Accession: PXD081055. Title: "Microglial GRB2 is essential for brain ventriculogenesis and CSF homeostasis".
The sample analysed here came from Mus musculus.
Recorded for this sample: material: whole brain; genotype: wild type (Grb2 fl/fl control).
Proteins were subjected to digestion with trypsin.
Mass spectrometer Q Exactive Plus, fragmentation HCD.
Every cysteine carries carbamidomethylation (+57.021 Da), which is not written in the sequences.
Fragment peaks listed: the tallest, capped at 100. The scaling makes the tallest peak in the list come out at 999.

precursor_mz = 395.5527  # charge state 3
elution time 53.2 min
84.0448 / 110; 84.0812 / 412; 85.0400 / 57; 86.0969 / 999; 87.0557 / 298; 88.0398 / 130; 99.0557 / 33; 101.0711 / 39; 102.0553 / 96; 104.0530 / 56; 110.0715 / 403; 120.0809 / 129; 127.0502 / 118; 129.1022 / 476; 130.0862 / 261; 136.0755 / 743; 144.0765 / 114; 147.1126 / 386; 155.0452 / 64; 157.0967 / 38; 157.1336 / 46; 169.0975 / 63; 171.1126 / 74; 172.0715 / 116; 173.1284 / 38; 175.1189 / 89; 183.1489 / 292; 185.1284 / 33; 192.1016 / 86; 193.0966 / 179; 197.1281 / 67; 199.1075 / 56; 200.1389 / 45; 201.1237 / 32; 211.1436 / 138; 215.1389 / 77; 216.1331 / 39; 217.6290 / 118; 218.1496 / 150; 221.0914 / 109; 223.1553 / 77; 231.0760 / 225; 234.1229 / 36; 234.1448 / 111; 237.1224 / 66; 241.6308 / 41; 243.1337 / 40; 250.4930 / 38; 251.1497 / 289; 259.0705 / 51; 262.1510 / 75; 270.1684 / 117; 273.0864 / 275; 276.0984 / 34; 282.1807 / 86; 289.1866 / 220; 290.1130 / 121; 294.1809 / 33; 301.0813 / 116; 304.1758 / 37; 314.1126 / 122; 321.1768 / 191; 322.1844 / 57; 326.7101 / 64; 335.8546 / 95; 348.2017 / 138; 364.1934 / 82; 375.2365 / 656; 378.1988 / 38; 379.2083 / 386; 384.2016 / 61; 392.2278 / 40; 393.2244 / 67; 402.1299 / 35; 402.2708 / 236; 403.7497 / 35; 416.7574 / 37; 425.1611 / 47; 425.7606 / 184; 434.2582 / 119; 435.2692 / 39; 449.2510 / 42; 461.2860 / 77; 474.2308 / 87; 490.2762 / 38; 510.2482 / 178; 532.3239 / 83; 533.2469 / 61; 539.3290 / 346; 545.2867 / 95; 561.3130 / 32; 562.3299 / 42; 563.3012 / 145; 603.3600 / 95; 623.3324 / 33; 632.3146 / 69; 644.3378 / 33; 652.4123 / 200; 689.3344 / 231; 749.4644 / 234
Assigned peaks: 147.11: y1; 218.15: y2; 289.19: y3; 402.27: y4; 539.33: y5; 270.17: y5++; 652.41: y6; 326.71: y6++; 749.46: y7; 375.24: y7++; 425.76: y8++; 172.07: b2; 129.10: y1-H2O; 130.09: y1-NH3; 200.14: y2-H2O; 201.12: y2-NH3; 416.76: y8-H2O++; 155.05: b2-NH3; 87.06: a1; 144.08: a2; 157.13: int. IA-CO; 171.11: int. TP-CO; 183.15: int. PL-CO; 185.13: int. IA; 193.10: int. GY-CO; 199.11: int. TP; 211.14: int. PL; 221.09: int. GY; 322.18: int. HIA; 348.20: int. PLH; 393.22: int. HIAA; 435.27: int. LHIA; 449.25: int. TPLH; 461.29: int. PLHI; 532.32: int. PLHIA; 603.36: int. PLHIAA; 84.08: immonium K-NH3; 86.10: immonium L/I; 110.07: immonium H; 136.08: immonium Y
Proposed sequence: NGYTPLHIAAK
Certainty: confident, 99%
PTMs: none | Precursor error: +1.1 ppm | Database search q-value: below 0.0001 | Precursor neutral mass: 1183.636 Da | Order not shown by the fragments: N1-G2
Probable second peptide in the scan: LHQMIELSSK (3+, m/z 395.88): 234.14: y2; 251.15: b2; 321.18: y3; 379.21: b3; 434.26: y4; 510.25: b4; 563.30: y5; 623.33: b5